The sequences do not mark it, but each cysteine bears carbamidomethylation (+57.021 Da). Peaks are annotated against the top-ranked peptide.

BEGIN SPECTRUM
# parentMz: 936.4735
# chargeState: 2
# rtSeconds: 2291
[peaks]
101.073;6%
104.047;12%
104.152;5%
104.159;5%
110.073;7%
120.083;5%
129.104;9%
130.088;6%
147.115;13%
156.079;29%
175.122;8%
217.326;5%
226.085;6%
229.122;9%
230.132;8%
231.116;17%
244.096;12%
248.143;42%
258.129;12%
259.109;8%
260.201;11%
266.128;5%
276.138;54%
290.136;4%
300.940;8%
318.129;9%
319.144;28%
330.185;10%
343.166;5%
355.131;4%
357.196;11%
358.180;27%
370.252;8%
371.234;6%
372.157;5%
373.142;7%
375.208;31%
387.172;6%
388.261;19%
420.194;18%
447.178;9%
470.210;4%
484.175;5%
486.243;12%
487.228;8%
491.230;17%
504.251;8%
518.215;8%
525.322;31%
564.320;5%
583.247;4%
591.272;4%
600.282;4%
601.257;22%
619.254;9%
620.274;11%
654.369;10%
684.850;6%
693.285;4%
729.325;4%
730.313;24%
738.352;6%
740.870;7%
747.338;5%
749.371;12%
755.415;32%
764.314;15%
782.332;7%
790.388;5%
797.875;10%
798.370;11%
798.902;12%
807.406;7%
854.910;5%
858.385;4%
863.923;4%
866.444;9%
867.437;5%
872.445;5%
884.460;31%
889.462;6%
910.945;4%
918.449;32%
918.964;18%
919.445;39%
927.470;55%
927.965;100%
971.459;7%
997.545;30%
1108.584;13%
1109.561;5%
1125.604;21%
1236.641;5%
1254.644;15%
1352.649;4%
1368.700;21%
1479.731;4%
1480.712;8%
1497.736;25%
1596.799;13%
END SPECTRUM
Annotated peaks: 147.115 y(1) +K | 260.201 y(2) +L | 388.261 y(3) +Q | 525.322 y(4) +H | 654.369 y(5) +E | 755.415 y(6) +T | 884.460 y(7) +E | 997.545 y(8) +L | 1125.604 y(9) +Q | 1254.644 y(10) +E | 1368.700 y(11) +N | 684.850 y(11)²⁺ | 1497.736 y(12) +E | 749.371 y(12)²⁺ | 1596.799 y(13) +V | 798.902 y(13)²⁺ | 872.445 y(14)²⁺ +F | 276.138 b(2) +QF | 375.208 b(3) +V | 504.251 b(4) +E | 747.338 b(6) +NE | 129.104 y(1)-H2O | 130.088 y(1)-NH3 | 370.252 y(3)-H2O | 371.234 y(3)-NH3 | 866.444 y(7)-H2O | 867.437 y(7)-NH3 | 1108.584 y(9)-NH3 | 1236.641 y(10)-H2O | 1479.731 y(12)-H2O | 1480.712 y(12)-NH3 | 790.388 y(13)-NH3²⁺ | 863.923 y(14)-NH3²⁺ | 258.129 b(2)-H2O | 259.109 b(2)-NH3 | 357.196 b(3)-H2O | 358.180 b(3)-NH3 | 486.243 b(4)-H2O | 487.228 b(4)-NH3 | 600.282 b(5)-H2O | 729.325 b(6)-H2O | 730.313 b(6)-NH3 | 971.459 b(8)-NH3 | 797.875 b(13)-H2O²⁺ | 798.370 b(13)-NH3²⁺ | 854.910 b(14)-NH3²⁺ | 101.073 a(1) | 248.143 a(2) | 927.470 parent-H2O²⁺ | 927.965 parent-NH3²⁺ | 226.085 internal EN-H2O | 229.122 internal VE | 244.096 internal EN | 266.128 internal HQ | 343.166 internal VEN | 355.131 internal ENE-H2O | 372.157 internal NEQ | 373.142 internal ENE | 110.073 imm(H) | 120.083 imm(F)
ID: QFVENEQLETEHQLK (0.99)
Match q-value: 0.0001 | Order not fixed by the main ion series: none

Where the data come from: Experimental condition: material: bacterial cells; medium: meat simulation medium; time: exponential growth phase. The proteins had been digested by trypsin. Fragmentation was carried out by HCD, with Q Exactive HF-X as the instrument.